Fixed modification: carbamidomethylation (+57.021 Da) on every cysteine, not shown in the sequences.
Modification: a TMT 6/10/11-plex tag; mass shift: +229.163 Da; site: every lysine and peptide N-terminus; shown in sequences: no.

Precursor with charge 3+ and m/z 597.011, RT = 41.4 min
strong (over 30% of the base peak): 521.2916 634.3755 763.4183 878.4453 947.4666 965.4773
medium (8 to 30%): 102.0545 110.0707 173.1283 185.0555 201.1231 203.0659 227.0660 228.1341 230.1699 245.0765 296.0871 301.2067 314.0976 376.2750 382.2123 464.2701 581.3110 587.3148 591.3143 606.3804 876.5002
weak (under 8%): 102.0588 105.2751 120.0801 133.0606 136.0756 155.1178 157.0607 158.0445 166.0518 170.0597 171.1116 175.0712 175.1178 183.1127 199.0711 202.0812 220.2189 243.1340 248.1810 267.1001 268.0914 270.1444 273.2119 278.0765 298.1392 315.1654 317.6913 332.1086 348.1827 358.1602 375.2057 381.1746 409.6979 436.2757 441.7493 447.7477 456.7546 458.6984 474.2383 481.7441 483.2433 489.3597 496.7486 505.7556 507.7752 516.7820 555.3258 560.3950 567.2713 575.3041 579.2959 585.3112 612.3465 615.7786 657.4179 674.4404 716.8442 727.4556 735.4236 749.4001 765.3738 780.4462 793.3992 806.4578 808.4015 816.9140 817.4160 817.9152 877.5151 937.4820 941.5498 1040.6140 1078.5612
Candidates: {"VGLLDVDVHGPSVPR": "fairly confident, 90%"}
PTMs: only the fixed ones
Formula: C77[13C]4H134N21[15N]O23
Explained intensity: 6%
Bonds covered: 6 of 14
Protein: Iron-sulfur cluster carrier protein (DQK91_17290, A0A6P1ZEL3)
Protein positions: 69-83
Species: Oceanidesulfovibrio marinus
Neutral mass: 1788.011 Da
Residues whose order the peaks leave open: V1-D5, V6-D7, P11-P14
Marked peaks:
cleaved tag 230.1699
imm H 110.0707
y6 612.3465
y7++ 375.2057
b7 941.5498
y5 555.3258
b5 727.4556
y7 749.4001
b8 1040.6140
y1 175.1178

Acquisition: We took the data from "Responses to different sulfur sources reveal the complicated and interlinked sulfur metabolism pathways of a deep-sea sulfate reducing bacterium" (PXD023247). The sample was taken from Oceanidesulfovibrio marinus. A sulfate-reducing bacterium isolated from deep-sea cold seep sediment was grown in sulfate-reducing medium with different added sulfur sources (sulfate, thiosulfate, sulfite, sulfide) or incubated in situ at a cold seep versus the laboratory, and its proteome was compared by TMT-labelled quantitative proteomics. The runs are high-pH reverse-phase fractions of a pooled TMT-labelled peptide mixture. Sample conditions: run type: fraction series; strain: CS1; material: cells. Digestion enzyme: trypsin. Acquisition: HCD on Q Exactive Plus.